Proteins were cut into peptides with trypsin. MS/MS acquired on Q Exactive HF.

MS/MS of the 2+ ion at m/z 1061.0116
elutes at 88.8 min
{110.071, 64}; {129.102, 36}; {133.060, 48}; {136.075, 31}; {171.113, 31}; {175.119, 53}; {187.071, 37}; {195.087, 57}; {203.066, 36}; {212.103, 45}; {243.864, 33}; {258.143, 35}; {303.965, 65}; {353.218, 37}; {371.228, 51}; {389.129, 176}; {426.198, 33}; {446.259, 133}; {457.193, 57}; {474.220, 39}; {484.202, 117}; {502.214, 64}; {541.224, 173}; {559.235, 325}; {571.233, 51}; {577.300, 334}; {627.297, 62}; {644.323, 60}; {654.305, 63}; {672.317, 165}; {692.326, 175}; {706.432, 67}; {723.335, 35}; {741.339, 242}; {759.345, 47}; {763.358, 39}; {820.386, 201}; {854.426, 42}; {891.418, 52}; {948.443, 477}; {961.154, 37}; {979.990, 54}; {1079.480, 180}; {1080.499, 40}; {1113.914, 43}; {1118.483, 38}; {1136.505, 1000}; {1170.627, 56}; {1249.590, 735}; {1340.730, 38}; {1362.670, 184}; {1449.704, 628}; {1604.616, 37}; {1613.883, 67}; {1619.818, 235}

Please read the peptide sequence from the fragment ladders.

Charge 2+ and m/z 1061.0116 put the neutral mass of the precursor at 2120.009 Da.

The y series goes from the C-terminus, and its starting value is water plus a proton (19.018):
y ion 446.259: +427.241 = unidentified residues
y ion 577.300: +131.041 = M
y ion 692.326: +115.026 = D
y ion 763.358: +71.032 = A
y ion 820.386: +57.028 = G
y ion 891.418: +71.032 = A
y ion 948.443: +57.025 = G
y ion 1079.480: +131.037 = M
y ion 1136.505: +57.025 = G
y ion 1249.590: +113.085 = L/I
y ion 1362.670: +113.080 = L/I
y ion 1449.704: +87.034 = S
y ion 1619.818: +170.114 = a gap that could be A + V, or G + L/I
Spacing between the final y ion and MH+: 501.20 = unidentified residues

From a start of one proton (1.007), the b ions read from the N-terminal end:
b2 203.066: +202.059 = a gap that could be A + M, or D + S
b ion 389.129: +186.063 = a gap that could be W, or A + D, or E + G
b ion 502.214: +113.085 = L/I
b ion 559.235: +57.021 = G
b ion 672.317: +113.082 = L/I
b ion 759.345: +87.028 = S

Putting the steps together: {202.059}{186.063}LGLSLLGMGAGADM{427.241}. This is not a full sequence. I and L are not distinguished.

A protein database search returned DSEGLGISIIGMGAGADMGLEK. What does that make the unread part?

The gap of 202.059 is DS, calculated 202.059.
The gap of 186.063 is EG, calculated 186.064.
The gap of 427.241 is GLEK, calculated 427.243.
The whole peptide comes to 2120.013 Da, against 2120.009 measured.

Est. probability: 99%
What each peak is: 129.102 y1-H2O; 171.113 int. GL; 187.071 int. EG; 203.066 b2; 258.143 y2-H2O; 371.228 y3-H2O; 389.129 b4; 446.259 y4; 474.220 a5; 484.202 b5-H2O; 502.214 b5; 541.224 b6-H2O; 559.235 b6; 577.300 y5; 644.323 a7; 654.305 b7-H2O; 672.317 b7; 692.326 y6; 741.339 b8-H2O; 759.345 b8; 763.358 y7; 820.386 y8; 854.426 b9-H2O; 891.418 y9; 948.443 y10; 1079.480 y11; 1118.483 y12-H2O; 1136.505 y12; 1249.590 y13; 1362.670 y14; 1449.704 y15; 1619.818 y17